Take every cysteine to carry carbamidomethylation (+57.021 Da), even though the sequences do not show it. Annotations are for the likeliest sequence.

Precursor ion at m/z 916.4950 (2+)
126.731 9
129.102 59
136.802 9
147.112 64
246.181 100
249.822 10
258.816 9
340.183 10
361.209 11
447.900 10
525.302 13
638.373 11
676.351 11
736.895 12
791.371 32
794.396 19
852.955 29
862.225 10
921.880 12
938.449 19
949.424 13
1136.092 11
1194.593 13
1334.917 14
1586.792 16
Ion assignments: y1 = 147.112, y2 = 246.181, y3 = 361.209, y6 = 676.351, y7 = 791.371, y8 = 938.449, y10 = 1194.593, b5 = 525.302, b14 = 1586.792, y1-18 = 129.102
Top candidate: KGPELLQKFDLSDDVK [0.99]
Modifications: none; Monoisotopic mass: 1830.9727 Da; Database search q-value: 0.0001; Protein: Translation initiation factor 2 subunit alpha (eIf-2a, A0A060HM31); Protein's organism: Nitrososphaera viennensis; Order not fixed by the main ion series: K1-L5, Q7-K8, L11-D13

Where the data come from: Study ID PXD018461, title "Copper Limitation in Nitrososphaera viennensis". Sample organism: Nitrososphaera viennensis EN76. Recorded for this sample: strain: EN76; material: cells; treatment: copper limitation (TETA chelator); time: 13 days; extract: TRIzol protein extract. enzyme=trypsin. What were the spectra measured on? Q Exactive Plus. These are deconvoluted peaks, so an ion of higher charge, the precursor included, can appear at its 1+ m/z.